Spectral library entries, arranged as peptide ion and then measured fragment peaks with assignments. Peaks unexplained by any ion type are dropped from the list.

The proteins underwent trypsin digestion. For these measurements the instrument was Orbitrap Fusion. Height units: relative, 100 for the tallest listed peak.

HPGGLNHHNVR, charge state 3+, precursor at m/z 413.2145
Masse 155.082 Int. 15 (internal PG) / Masse 158.092 Int. 7 (y1-17) / Masse 175.119 Int. 41 (y1) / Masse 212.103 Int. 44 (internal PGG) /
Masse 235.118 Int. 38 (b2) / Masse 252.108 Int. 34 (internal NH) / Masse 274.130 Int. 40 (b3-18) / Masse 331.677 Int. 9 (y5(2+)) /
Masse 371.204 Int. 34 (y3-17) / Masse 388.230 Int. 57 (y3) / Masse 502.260 Int. 9 (y9(2+)) / Masse 508.264 Int. 8 (y4-17) /
Masse 525.289 Int. 100 (y4) / Masse 662.348 Int. 34 (y5)
ID confidence: 99%

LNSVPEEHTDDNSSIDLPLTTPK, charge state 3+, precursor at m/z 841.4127
Masse 129.102 Int. 6 (y1-18) / Masse 147.113 Int. 8 (y1) / Masse 183.149 Int. 6 (internal LP-28) / Masse 184.072 Int. 6 (internal NS-18) /
Masse 200.139 Int. 8 (a2) / Masse 202.082 Int. 9 (internal NS) / Masse 211.108 Int. 20 (b2-17) / Masse 211.144 Int. 8 (internal LP) /
Masse 226.155 Int. 10 (y2-18) / Masse 227.102 Int. 6 (internal PE) / Masse 228.134 Int. 70 (b2) / Masse 244.165 Int. 57 (y2) /
Masse 267.108 Int. 7 (internal EH) / Masse 283.140 Int. 7 (internal NSV-18) / Masse 294.181 Int. 13 (internal PLT-18) / Masse 297.155 Int. 100 (b3-18) /
Masse 301.151 Int. 7 (internal NSV) / Masse 312.192 Int. 7 (internal PLT) / Masse 315.166 Int. 58 (b3) / Masse 345.213 Int. 24 (y3) /
Masse 356.145 Int. 9 (internal PEE) / Masse 396.224 Int. 24 (b4-18) / Masse 413.239 Int. 7 (internal PLTT) / Masse 446.261 Int. 14 (y4) /
Masse 493.204 Int. 12 (internal PEEH) / Masse 594.253 Int. 6 (internal PEEHT) / Masse 656.398 Int. 81 (y6) / Masse 709.280 Int. 9 (internal PEEHTD) /
Masse 769.483 Int. 32 (y7) / Masse 877.437 Int. 7 (y16(2+)) / Masse 877.938 Int. 12 (y16(2+) iso1) / Masse 884.509 Int. 42 (y8) /
Masse 997.591 Int. 12 (y9) / Masse 1045.998 Int. 10 (y19-18(2+)) / Masse 1046.497 Int. 27 (y19-17(2+)) / Masse 1055.003 Int. 39 (y19(2+)) /
Masse 1055.504 Int. 88 (y19(2+) iso1) / Masse 1084.625 Int. 11 (y10)
ID confidence: 99%

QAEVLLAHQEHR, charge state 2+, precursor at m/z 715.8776
Masse 172.108 Int. 8 (a2) / Masse 175.119 Int. 24 (y1) / Masse 182.092 Int. 9 (b2-18) / Masse 183.076 Int. 8 (b2-17) /
Masse 200.103 Int. 24 (b2) / Masse 311.134 Int. 8 (b3-18) / Masse 312.118 Int. 12 (b3-17) / Masse 312.178 Int. 28 (y2) /
Masse 329.145 Int. 28 (b3) / Masse 389.190 Int. 9 (y6(2+)) / Masse 410.203 Int. 16 (b4-18) / Masse 411.187 Int. 29 (b4-17) /
Masse 413.236 Int. 7 (internal AEVL) / Masse 428.214 Int. 13 (b4) / Masse 441.220 Int. 11 (y3) / Masse 502.273 Int. 7 (y8(2+)) /
Masse 513.306 Int. 5 (a5) / Masse 523.285 Int. 6 (b5-18) / Masse 524.271 Int. 12 (b5-17) / Masse 541.299 Int. 10 (b5) /
Masse 551.810 Int. 10 (y9(2+)) / Masse 569.279 Int. 17 (y4) / Masse 636.370 Int. 6 (b6-18) / Masse 651.848 Int. 6 (y11(2+)) /
Masse 706.338 Int. 72 (y5) / Masse 706.876 Int. 50 (prec-18(2+)) / Masse 707.369 Int. 57 (prec-17(2+)) / Masse 777.374 Int. 100 (y6) /
Masse 890.460 Int. 75 (y7) / Masse 1003.541 Int. 56 (y8) / Masse 1102.612 Int. 25 (y9) / Masse 1231.657 Int. 25 (y10) /
Masse 1239.608 Int. 6 (b11-17) / Masse 1302.696 Int. 7 (y11)
ID confidence: 99%

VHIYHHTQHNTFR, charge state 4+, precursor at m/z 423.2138
Masse 120.081 Int. 28 (imm(F)) / Masse 136.075 Int. 53 (imm(Y)) / Masse 158.092 Int. 13 (y1-17) / Masse 175.119 Int. 69 (y1) /
Masse 209.140 Int. 29 (a2) / Masse 237.134 Int. 100 (b2) / Masse 305.160 Int. 12 (y2-17) / Masse 322.186 Int. 33 (y2) /
Masse 337.672 Int. 9 (y5(2+)) / Masse 350.218 Int. 33 (b3) / Masse 367.172 Int. 9 (internal HTQ) / Masse 414.212 Int. 48 (internal HIY) /
Masse 511.748 Int. 14 (y8-18(2+)) / Masse 520.251 Int. 41 (y4-17) / Masse 537.276 Int. 93 (y4) / Masse 551.272 Int. 15 (internal HIYH) /
Masse 674.336 Int. 38 (y5) / Masse 785.374 Int. 9 (y6-17) / Masse 802.393 Int. 32 (y6) / Masse 903.443 Int. 47 (y7) /
Masse 1040.504 Int. 13 (y8)
ID confidence: 99%

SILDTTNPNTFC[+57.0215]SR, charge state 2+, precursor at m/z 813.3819
Masse 173.128 Int. 38 (a2) / Masse 175.119 Int. 14 (y1) / Masse 201.123 Int. 24 (b2) / Masse 262.151 Int. 7 (y2) /
Masse 313.151 Int. 7 (internal TNP) / Masse 422.182 Int. 6 (y3) / Masse 498.220 Int. 6 (y8(2+)) / Masse 569.249 Int. 9 (y4) /
Masse 670.296 Int. 8 (y5) / Masse 784.339 Int. 6 (y6) / Masse 804.382 Int. 6 (prec-18(2+)) / Masse 864.369 Int. 8 (y7-17) /
Masse 881.393 Int. 100 (y7) / Masse 995.440 Int. 27 (y8) / Masse 1096.484 Int. 14 (y9) / Masse 1197.532 Int. 17 (y10) /
Masse 1312.560 Int. 13 (y11) / Masse 1425.642 Int. 9 (y12)
ID confidence: 99%